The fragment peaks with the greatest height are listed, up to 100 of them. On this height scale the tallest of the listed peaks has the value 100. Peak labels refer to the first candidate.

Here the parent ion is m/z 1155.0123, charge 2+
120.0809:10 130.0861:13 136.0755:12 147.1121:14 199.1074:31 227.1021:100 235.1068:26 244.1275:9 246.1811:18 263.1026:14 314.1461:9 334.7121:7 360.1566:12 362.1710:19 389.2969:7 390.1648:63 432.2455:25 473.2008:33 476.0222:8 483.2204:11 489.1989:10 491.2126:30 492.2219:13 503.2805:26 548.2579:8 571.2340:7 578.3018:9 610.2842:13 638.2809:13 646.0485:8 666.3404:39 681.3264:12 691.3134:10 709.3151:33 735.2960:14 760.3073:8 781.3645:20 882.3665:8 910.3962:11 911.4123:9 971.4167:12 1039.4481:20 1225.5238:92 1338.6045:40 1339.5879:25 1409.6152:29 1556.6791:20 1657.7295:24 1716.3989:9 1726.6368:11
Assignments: 227.10 is PE internal | 1225.52 is y11 | 390.16 is PEY internal | 1338.60 is y12 | 666.34 is y6 | 709.32 is PEYTFA internal | 199.11 is PE-CO internal | 491.21 is PEYT internal | 1409.62 is y13 | 235.11 is a2 | 503.28 is y5 | 432.25 is y4 | 1657.73 is y15 | 1039.45 is y9 | 781.36 is y7 | 246.18 is y2 | 735.30 is b6-H2O | 147.11 is y1 | 263.10 is b2 | 638.28 is PEYTF internal | 130.09 is y1-NH3 | 360.16 is b3 | 136.08 is Imm-Y | 971.42 is b8 | 483.22 is YTFA internal | 489.20 is b4 | 120.08 is Imm-F | 882.37 is b7-H2O
Best candidate: DFPEYTFAIADEEDYAGEVK - 99%
Modified residues: none; Formula: C105H145N21O38; Calculated mass: 2308.0059 Da; Explained intensity: 74%; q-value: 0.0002; Protein's organism: Homo sapiens; Measured neutral mass: 2308.010 Da

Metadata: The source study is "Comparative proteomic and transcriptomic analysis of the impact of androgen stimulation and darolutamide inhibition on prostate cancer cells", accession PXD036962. The sample was sourced from Homo sapiens. Sample details: strain: VCaP; material: prostate cancer cell line. Digestion was done with trypsin. The mass spectrometer used was Q Exactive Plus, with HCD as the fragmentation method.